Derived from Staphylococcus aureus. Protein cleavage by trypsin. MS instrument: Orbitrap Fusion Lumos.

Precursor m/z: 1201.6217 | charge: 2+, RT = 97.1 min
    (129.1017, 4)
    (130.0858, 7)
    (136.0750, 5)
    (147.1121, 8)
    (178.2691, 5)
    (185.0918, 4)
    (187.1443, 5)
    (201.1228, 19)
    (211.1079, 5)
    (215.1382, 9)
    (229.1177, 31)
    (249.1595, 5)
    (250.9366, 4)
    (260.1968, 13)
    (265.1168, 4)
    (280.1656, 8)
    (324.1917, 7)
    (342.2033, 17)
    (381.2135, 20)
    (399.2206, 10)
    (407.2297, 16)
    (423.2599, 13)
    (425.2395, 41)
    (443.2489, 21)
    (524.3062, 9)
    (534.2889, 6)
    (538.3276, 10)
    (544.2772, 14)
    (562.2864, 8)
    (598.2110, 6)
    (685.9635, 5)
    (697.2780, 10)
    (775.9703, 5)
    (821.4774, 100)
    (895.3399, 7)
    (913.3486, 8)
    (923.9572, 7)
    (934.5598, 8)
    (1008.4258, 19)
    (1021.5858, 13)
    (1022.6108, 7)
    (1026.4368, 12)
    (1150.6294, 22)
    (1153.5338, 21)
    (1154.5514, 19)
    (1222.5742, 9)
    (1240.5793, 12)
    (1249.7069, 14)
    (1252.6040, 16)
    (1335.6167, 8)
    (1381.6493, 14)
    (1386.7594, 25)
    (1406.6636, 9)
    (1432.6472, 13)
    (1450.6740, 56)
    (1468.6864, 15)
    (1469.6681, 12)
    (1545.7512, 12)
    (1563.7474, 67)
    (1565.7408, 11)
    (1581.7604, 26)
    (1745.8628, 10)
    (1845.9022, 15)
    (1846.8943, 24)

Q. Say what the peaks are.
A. 147.1121 [y1], 260.1968 [y2], 423.2599 [y3], 524.3062 [y4], 821.4774 [y7], 934.5598 [y8], 1021.5858 [y9], 1150.6294 [y10], 1249.7069 [y11], 1386.7594 [y12], 1745.8628 [y15], 1846.8943 [y16], 923.9572 [y16++], 229.1177 [b2], 342.2033 [b3], 443.2489 [b4], 1153.5338 [b10], 1252.6040 [b11], 1381.6493 [b12], 1468.6864 [b13], 1581.7604 [b14], 129.1017 [y1-H2O], 130.0858 [y1-NH3], 211.1079 [b2-H2O], 324.1917 [b3-H2O], 425.2395 [b4-H2O], 538.3276 [b5-H2O], 1450.6740 [b13-H2O], 1563.7474 [b14-H2O], 201.1228 [a2], 185.0918 [internal PS], 187.1443 [internal IT-CO], 215.1382 [internal IT], 265.1168 [internal TY], 399.2206 [internal PSLT], 562.2864 [internal PSLTY], 136.0750 [immonium Y]

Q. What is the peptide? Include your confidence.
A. EVITITDDEHVESIPSLTYIK
Certainty: secure

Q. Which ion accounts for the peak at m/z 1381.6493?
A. That's b12 at m/z 1381.6493, in other words the first 12 residues (EVITITDDEHVE), charge 1+.

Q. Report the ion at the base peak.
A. mz=821.4774; ion=y7; description=the last 7 residues (PSLTYIK), charge 1+